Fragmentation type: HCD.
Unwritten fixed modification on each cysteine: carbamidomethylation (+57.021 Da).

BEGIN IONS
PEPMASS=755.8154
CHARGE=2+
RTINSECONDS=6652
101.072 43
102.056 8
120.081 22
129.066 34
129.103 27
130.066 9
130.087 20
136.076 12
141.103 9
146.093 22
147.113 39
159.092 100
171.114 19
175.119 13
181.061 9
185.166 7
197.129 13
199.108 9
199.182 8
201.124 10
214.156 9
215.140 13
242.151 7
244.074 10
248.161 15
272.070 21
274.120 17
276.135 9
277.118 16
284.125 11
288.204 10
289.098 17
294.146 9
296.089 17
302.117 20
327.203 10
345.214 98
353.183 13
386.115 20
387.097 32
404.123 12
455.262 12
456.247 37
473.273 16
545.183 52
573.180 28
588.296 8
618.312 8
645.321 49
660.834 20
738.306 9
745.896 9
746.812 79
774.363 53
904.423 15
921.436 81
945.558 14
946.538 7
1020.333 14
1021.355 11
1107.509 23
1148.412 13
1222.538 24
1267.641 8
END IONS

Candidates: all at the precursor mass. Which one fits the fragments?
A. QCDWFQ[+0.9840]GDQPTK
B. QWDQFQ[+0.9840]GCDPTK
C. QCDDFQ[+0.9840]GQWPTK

QCDWFQ[+0.9840]GDQPTK, listed as A.

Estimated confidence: 99%
Fragment assignments: [(147.113, "y1"), (248.161, "y2"), (345.214, "y3"), (473.273, "y4"), (588.296, "y5"), (645.321, "y6"), (774.363, "y7"), (921.436, "y8"), (1107.509, "y9"), (1222.538, "y10"), (289.098, "b2"), (404.123, "b3"), (129.103, "y1-H2O"), (130.087, "y1-NH3"), (327.203, "y3-H2O"), (455.262, "y4-H2O"), (456.247, "y4-NH3"), (272.070, "b2-NH3"), (386.115, "b3-H2O"), (387.097, "b3-NH3"), (573.180, "b4-NH3"), (1148.412, "b9-H2O"), (101.072, "a1"), (746.812, "p-H2O++"), (171.114, "internal PT-CO"), (199.108, "internal PT"), (274.120, "internal DW-CO"), (277.118, "internal FQ[+0.9840]"), (302.117, "internal DW"), (120.081, "immonium F"), (159.092, "immonium W")]